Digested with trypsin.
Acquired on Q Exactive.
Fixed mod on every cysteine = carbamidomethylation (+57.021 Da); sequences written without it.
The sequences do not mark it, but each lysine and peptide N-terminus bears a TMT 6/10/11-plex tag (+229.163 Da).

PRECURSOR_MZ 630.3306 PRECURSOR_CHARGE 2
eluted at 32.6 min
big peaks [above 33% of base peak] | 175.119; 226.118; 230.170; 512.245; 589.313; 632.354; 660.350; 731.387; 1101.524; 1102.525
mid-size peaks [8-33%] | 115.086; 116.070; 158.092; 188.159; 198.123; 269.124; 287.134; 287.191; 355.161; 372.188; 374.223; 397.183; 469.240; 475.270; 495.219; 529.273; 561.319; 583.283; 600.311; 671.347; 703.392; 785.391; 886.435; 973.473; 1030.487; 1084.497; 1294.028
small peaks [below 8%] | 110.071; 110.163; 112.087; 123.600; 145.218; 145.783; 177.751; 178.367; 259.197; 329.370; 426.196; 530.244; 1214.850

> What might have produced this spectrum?
GSTNAAPQER
ID confidence: 0.99

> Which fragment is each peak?
660.350 b5; 175.119 y1; 589.313 b4; 731.387 b6; 226.118 int. PQ; 632.354 a5; 230.170 tag ion; 512.245 y4-NH3; 703.392 a6; 355.161 int. PQE; 529.273 y4; 158.092 y1-NH3; 671.347 y6; 475.270 b3; 198.123 int. PQ-CO; 561.319 a4; 287.191 b1; 785.391 y7; 600.311 y5; 374.223 b2; 583.283 y5-NH3; 886.435 y8; 287.134 y2-NH3; 973.473 y9; 426.196 int. APQE; 259.197 a1; 112.087 immonium R-NH3

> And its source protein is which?
Protein TASOR (TASOR, Q9UK61), residues 508 to 517.

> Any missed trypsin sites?
The peptide contains none.